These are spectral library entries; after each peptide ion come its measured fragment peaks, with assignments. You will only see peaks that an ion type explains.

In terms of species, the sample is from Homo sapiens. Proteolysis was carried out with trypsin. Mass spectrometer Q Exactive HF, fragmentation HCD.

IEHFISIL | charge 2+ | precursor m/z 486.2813
[110.072 521] [immonium H],[120.081 268] [immonium F],[132.102 999] [y1],[173.129 222] [int(IS-CO)],[201.123 129] [int(IS)],[285.135 147] [int(HF)]
[380.191 645] [b3],[414.178 119] [int(EHF)],[499.266 140] [a4],[527.261 371] [b4],[640.343 104] [b5],[709.365 474] [b6-H2O]
[727.378 128] [b6]
How sure: confident

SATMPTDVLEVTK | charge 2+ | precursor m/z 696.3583
[104.053 139] [immonium M],[129.103 107] [y1-H2O],[131.082 363] [a2],[147.113 132] [y1],[159.076 564] [b2],[171.113 100] [int(PT-CO)]
[187.107 59] [int(DV-CO)],[199.108 104] [int(PT)],[205.100 113] [int(TM-CO)],[215.103 116] [int(DV)],[217.082 34] [int(TD)],[232.130 33] [a3]
[233.095 35] [int(TM)],[242.114 811] [b3-H2O],[243.134 34] [int(LE)],[248.160 110] [y2],[260.124 999] [b3],[296.123 34] [int(PTD-H2O)]
[314.135 168] [int(PTD)],[342.202 54] [int(VLE)],[347.229 49] [y3],[373.154 48] [b4-H2O],[413.202 198] [int(PTDV)],[476.272 132] [y4]
[501.280 282] [y9++],[526.286 113] [int(PTDVL)],[589.359 49] [y5],[655.332 276] [int(PTDVLE)],[688.424 100] [y6],[803.451 158] [y7]
[904.498 135] [y8],[983.539 36] [y9-H2O],[1001.551 943] [y9],[1132.583 116] [y10]
How sure: confident

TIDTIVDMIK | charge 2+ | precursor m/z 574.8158
[104.053 18] [immonium M],[129.103 46] [y1-H2O],[147.113 30] [y1],[187.144 999] [a2],[201.123 15] [int(ID-CO)],[215.139 123] [b2]
[217.082 23] [int(DT)],[229.117 15] [int(ID)],[247.075 14] [int(DM)],[260.197 48] [y2],[312.155 79] [b3-H2O],[328.187 21] [int(IVD)]
[330.166 76] [b3],[346.144 17] [int(VDM)],[391.238 45] [y3],[413.204 20] [b4-H2O],[429.235 51] [int(DTIV)],[506.264 59] [y4]
[605.333 45] [y5],[718.417 13] [y6],[819.460 44] [y7],[916.479 17] [y8-H2O],[934.492 127] [y8]
How sure: confident

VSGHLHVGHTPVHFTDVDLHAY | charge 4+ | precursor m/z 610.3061
[110.072 999] [immonium H],[120.081 275] [immonium F],[136.076 38] [immonium Y],[159.113 65] [a2],[167.093 24] [int(GH-CO)],[182.081 69] [y1]
[187.108 40] [b2],[195.087 67] [int(GH)],[209.103 52] [int(HA)],[223.155 14] [int(HL-CO)],[249.123 116] [int(FT)],[251.150 102] [int(HL)]
[253.118 35] [y2],[282.120 75] [int(SGH)],[322.187 24] [int(LHA)],[353.193 12] [a4],[381.187 13] [b4],[390.178 80] [y3]
[395.204 35] [int(SGHL)],[494.272 23] [b5],[501.209 25] [int(HFTD)],[503.261 48] [y4],[561.793 14] [b11++],[603.333 28] [a6]
[631.331 61] [b6],[645.987 13] [b18+++],[730.400 14] [b7],[933.428 14] [y8],[968.474 40] [b18++],[1080.497 23] [y9]
[1122.572 14] [b11]
How sure: confident